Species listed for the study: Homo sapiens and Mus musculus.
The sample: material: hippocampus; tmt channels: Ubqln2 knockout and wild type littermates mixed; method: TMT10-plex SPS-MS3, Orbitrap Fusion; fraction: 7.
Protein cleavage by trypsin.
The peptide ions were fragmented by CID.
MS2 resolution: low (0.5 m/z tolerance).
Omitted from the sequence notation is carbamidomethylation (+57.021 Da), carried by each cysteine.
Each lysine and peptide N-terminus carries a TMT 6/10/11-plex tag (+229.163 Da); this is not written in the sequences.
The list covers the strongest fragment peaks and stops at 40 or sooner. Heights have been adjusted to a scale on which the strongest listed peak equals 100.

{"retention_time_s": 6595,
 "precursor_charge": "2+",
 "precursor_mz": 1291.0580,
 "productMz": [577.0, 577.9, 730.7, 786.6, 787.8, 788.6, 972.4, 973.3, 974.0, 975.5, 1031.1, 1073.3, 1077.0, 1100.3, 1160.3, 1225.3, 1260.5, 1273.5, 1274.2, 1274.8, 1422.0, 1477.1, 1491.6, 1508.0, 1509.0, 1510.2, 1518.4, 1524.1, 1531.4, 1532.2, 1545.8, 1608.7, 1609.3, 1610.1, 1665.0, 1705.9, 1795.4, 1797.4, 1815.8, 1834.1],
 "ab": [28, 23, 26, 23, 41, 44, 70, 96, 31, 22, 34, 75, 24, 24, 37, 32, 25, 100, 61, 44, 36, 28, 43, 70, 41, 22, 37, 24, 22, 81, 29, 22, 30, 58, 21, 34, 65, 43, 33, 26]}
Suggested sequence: DNLTLWTSEN[Deamidated]QGDEGDAGEGEN - 20% / DNLTLWTSENQ[Deamidated]GDEGDAGEGEN - 10% / DN[Deamidated]LTLWTSENQGDEGDAGEGEN - 5%
Observed mass: 2580.101 Da
Fragment ions (first sequence): 972.4 = b6, 1073.3 = b7, 1160.3 = b8, 1609.3 = y16, 1795.4 = y17